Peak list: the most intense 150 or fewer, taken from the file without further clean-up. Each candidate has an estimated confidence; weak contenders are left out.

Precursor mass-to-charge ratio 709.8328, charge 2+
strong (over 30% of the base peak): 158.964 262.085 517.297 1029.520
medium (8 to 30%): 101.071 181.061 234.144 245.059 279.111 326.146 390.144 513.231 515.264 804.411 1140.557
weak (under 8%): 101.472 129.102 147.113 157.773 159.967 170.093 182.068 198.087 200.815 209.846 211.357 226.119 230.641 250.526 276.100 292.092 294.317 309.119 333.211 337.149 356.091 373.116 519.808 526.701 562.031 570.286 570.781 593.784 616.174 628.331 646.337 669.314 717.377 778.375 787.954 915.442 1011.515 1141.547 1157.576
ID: NM[Oxidation]QPQSAEPSVSK
How sure: 0.99
Modifications: oxidation on M2; Chemical formula: C57H95N17O23S; Calculated mass: 1417.6507 Da; Matched intensity: 71%; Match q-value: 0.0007; Protein match: Uncharacterized protein (NCAV_1181, A0A2K5ARR9); Peptide ends: one end was not made by the enzyme; Order not shown by the fragments: N1-M2, P4-Q5, P9-S10
Fragment assignments:
101.071 Q immonium
129.102 y1-H2O
147.113 y1
198.087 b2-CH4SO
226.119 QP internal
234.144 y2
245.059 b2-NH3
262.085 b2
276.100 M[Oxidation]Q internal
326.146 b3-CH4SO
333.211 y3
373.116 b3-NH3
390.144 b3
513.231 PQSAE internal
515.264 y10++
517.297 y5
570.286 y11-H2O++
570.781 y11-NH3++
628.331 y6-H2O
646.337 y6
717.377 y7
804.411 y8
915.442 y9-NH3
1011.515 y10-H2O
1029.520 y10
1140.557 y11-NH3
1157.576 y11

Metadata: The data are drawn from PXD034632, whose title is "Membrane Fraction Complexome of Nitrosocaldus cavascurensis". Source species: Candidatus Nitrosocaldus cavascurensis. The study investigates the subunit composition of the archaeal ammonia monooxygenase (AMO) complex using blue-native PAGE complexome profiling of membrane protein complexes. This dataset covers the thermophilic ammonia-oxidizing archaeon Nitrosocaldus cavascurensis, grown as a bioreactor batch culture; selected gel bands from one membrane preparation were analysed by mass spectrometry. Sample conditions: material: cell membrane fraction; medium: freshwater medium with 1 mM ammonium chloride and 1 mM pyruvate; setting: bioreactor batch culture at 68 °C, pH 7.0; extract: n-dodecyl-beta-D-maltoside solubilized membrane proteins, blue-native PAGE gel bands. The protease here was trypsin. For these measurements the instrument was Q Exactive HF. Charge deconvolution was applied to those fragments whose charge was readable.